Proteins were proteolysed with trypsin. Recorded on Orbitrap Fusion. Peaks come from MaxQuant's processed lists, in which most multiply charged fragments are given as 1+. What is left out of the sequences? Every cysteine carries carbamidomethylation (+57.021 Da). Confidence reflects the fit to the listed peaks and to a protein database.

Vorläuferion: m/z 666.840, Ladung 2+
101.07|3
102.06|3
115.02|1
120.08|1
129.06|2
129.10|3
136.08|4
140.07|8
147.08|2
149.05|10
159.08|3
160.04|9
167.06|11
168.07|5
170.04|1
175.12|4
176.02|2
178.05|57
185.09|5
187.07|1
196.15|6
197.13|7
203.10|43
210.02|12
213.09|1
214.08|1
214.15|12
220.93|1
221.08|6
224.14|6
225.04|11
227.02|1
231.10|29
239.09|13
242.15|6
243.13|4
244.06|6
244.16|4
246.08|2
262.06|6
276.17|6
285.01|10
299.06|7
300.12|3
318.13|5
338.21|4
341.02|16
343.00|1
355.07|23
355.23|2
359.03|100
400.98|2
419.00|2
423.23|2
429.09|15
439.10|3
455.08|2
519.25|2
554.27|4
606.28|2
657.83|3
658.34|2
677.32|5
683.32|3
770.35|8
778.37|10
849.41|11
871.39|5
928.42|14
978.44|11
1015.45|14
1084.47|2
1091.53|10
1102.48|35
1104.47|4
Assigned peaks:
- 101.07: a(1)
- 102.06: imm E
- 175.12: y(1)
- 214.15: a(2)
- 224.14: b(2)-H2O
- 242.15: b(2)
- 276.17: y(2)
- 338.21: b(3)-NH3
- 355.23: b(3)
- 519.25: y(4)
- 606.28: y(5)
- 657.83: p-H2O++
- 677.32: y(6)
- 778.37: y(7)
- 849.41: y(8)
- 978.44: y(9)
- 1091.53: y(10)
Peptide candidates: {"QLLEATASNETR": "90%"}
Chemical formula: C54H93N17O22 | Theoretical neutral mass: 1331.6681 Da | Intensity explained: 15% | Bonds covered: 9 of 11